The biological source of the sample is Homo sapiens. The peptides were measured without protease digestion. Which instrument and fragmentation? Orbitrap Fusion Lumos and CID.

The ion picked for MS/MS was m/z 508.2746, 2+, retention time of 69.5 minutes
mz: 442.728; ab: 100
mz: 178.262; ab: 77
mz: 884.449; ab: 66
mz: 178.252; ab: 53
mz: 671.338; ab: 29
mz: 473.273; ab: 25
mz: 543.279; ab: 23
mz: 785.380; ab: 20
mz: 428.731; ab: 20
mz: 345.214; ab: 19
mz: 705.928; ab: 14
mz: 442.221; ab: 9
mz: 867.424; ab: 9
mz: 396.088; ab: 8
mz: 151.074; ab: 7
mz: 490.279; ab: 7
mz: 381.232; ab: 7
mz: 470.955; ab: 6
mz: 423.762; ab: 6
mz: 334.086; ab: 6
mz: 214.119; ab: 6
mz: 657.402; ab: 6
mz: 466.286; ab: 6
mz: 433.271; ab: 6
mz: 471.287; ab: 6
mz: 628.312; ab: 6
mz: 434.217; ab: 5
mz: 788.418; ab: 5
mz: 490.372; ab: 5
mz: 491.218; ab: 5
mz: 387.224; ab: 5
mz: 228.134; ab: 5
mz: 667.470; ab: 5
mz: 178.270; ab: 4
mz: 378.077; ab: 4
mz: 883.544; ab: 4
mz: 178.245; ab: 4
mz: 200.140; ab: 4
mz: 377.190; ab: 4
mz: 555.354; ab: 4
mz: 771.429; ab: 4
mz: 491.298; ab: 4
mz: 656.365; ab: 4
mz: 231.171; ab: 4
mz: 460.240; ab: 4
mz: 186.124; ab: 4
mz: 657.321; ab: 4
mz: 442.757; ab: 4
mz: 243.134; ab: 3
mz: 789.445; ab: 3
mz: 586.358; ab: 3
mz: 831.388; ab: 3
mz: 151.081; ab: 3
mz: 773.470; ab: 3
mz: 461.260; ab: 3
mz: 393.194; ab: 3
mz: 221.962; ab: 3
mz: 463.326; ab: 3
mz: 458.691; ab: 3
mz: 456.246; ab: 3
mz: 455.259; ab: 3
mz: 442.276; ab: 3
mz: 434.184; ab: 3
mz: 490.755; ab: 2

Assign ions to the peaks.
231.171: y2 +VL | 345.214: y3 +N | 473.273: y4 +Q | 586.358: y5 +I | 788.418: y7 +SD | 228.134: b2 +NL | 543.279: b5 +SDI | 671.338: b6 +Q | 785.380: b7 +N | 884.449: b8 +V | 455.259: y4-H2O | 456.246: y4-NH3 | 867.424: b8-NH3 | 200.140: a2

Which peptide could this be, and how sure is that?
NLSDIQNVL
Match probability: 0.99
Runners-up: none in contention

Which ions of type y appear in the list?
y2, y3, y4, y5 and y7.

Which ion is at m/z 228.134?
For m/z 228.134, the assignment is b2: the first 2 residues (NL), charge 1+.

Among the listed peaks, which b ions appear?
b2, b5, b6, b7 and b8.